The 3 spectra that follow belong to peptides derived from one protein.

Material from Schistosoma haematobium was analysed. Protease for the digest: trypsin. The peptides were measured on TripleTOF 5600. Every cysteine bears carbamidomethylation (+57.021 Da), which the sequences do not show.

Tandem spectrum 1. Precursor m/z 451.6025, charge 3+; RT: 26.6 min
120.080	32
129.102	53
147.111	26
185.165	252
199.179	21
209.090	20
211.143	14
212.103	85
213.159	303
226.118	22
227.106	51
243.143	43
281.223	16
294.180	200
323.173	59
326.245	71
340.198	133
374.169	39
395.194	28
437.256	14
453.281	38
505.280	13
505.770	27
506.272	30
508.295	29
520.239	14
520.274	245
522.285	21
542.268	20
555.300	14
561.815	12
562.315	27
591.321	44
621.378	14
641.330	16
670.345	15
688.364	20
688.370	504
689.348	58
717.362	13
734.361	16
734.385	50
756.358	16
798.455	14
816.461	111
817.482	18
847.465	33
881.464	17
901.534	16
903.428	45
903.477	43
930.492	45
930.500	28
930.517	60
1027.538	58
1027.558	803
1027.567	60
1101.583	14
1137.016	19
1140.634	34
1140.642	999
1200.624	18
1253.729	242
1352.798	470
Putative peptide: VLLPNKPAPEFK
Probability: 0.99
Fragment annotation:
120.080 → immonium F
129.102 → y1-H2O
147.111 → y1
185.165 → a2
211.143 → LP internal
212.103 → PN internal
213.159 → b2
243.143 → NK internal
294.180 → y2
326.245 → b3
340.198 → PNK internal
374.169 → PEF internal
395.194 → PAPE internal
453.281 → LPNK internal
505.280 → y9-H2O^2
505.770 → y9-NH3^2
506.272 → y9-NH3^2 iso1
520.274 → y4
561.815 → y10-H2O^2
562.315 → y10-NH3^2
591.321 → y5
670.345 → y6-H2O
688.364 → y6
798.455 → y7-H2O
816.461 → y7
930.500 → y8
1027.558 → y9
1140.642 → y10
1253.729 → y11
1352.798 → p

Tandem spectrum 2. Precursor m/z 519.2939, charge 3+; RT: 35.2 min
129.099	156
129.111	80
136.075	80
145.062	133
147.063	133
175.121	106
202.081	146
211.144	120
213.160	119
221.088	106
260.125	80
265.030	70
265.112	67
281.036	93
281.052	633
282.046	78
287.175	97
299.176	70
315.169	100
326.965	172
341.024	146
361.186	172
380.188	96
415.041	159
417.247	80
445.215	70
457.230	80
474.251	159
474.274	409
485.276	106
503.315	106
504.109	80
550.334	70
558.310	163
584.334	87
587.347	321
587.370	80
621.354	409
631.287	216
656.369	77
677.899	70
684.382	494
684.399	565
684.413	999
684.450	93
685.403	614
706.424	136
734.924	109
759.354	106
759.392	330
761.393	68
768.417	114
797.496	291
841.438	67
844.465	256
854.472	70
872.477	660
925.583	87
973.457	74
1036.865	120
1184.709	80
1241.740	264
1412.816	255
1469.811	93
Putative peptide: SGGLGQMKIPLLADR
Probability: 0.99
Fragment annotation:
145.062 → b2
175.121 → y1
202.081 → b3
287.175 → a4
299.176 → LGQ internal
315.169 → b4
361.186 → y3
380.188 → b8^2
474.274 → y4
584.334 → y10-NH3^2
587.347 → y5
621.354 → y11^2
631.287 → b7
677.899 → y12^2
684.399 → y6
706.424 → y13^2
734.924 → y14^2
759.392 → b8
797.496 → y7
854.472 → b9-H2O
872.477 → b9
925.583 → y8
1184.709 → y10

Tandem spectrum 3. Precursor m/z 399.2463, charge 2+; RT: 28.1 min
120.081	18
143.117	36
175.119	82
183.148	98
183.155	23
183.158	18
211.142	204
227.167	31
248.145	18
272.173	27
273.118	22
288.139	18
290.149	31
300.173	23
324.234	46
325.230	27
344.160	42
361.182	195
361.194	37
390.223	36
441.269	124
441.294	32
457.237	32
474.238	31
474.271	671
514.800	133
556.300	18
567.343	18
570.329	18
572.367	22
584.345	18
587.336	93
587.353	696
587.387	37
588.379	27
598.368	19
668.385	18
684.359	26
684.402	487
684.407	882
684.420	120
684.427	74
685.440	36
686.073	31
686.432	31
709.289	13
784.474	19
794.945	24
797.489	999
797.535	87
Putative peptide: IPLLADR
Probability: 0.99
Fragment annotation:
175.119 → y1
183.148 → a2
211.142 → b2
273.118 → y2-NH3
290.149 → y2
324.234 → b3
344.160 → y3-NH3
361.182 → y3
457.237 → y4-NH3
474.271 → y4
570.329 → y5-NH3
587.353 → y5
684.402 → y6
797.489 → p

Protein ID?
Thioredoxin peroxidase (PRDX1_6, A0A094ZDN2).

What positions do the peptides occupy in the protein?
VLLPNKPAPEFK (2-13), SGGLGQMKIPLLADR (90-104), IPLLADR (98-104).

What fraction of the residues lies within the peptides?
covered=27; length=185 residues; coverage=15%